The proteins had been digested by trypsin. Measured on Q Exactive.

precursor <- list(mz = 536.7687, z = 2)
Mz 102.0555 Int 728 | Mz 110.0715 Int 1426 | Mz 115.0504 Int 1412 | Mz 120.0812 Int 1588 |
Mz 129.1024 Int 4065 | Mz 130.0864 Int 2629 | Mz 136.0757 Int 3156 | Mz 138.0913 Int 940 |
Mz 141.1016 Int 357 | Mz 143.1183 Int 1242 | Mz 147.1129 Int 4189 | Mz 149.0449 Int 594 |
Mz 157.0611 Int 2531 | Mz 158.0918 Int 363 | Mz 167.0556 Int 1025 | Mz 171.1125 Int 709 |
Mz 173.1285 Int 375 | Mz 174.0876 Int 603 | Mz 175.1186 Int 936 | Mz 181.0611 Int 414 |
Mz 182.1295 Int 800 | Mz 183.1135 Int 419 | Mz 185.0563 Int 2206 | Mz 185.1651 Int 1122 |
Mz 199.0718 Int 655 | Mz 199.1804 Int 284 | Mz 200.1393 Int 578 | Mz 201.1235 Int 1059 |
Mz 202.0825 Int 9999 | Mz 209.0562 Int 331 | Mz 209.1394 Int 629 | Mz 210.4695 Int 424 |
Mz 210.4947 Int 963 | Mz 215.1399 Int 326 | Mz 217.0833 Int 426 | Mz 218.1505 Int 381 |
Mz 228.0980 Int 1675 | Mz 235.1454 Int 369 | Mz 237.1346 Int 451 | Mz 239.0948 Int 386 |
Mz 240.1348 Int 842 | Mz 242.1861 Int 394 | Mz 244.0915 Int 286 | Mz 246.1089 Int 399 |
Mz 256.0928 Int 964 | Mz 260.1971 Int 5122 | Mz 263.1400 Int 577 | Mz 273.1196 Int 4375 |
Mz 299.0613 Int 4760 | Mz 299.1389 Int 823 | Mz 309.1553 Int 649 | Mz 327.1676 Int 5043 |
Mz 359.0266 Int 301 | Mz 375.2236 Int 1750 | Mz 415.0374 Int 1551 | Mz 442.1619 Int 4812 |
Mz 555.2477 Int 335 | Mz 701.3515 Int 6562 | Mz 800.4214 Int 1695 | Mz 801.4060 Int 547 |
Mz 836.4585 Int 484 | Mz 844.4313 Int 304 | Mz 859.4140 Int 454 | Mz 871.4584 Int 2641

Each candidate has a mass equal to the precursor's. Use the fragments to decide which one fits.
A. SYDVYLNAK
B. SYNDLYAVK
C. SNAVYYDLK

C - SNAVYYDLK. Count the b and y ions that match: 2 for A, 1 for B and 8 for C.

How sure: very strong
What each peak is: 129.10 -> y1-H2O; 130.09 -> y1-NH3; 136.08 -> imm Y; 143.12 -> internal AV-CO; 147.11 -> y1; 171.11 -> internal AV; 174.09 -> a2; 185.06 -> b2-NH3; 202.08 -> b2; 235.15 -> internal VY-CO; 242.19 -> y2-H2O; 256.09 -> b3-NH3; 260.20 -> y2; 263.14 -> internal VY; 273.12 -> b3; 375.22 -> y3; 442.16 -> internal YYD; 555.25 -> internal YYDL; 701.35 -> y5; 800.42 -> y6; 871.46 -> y7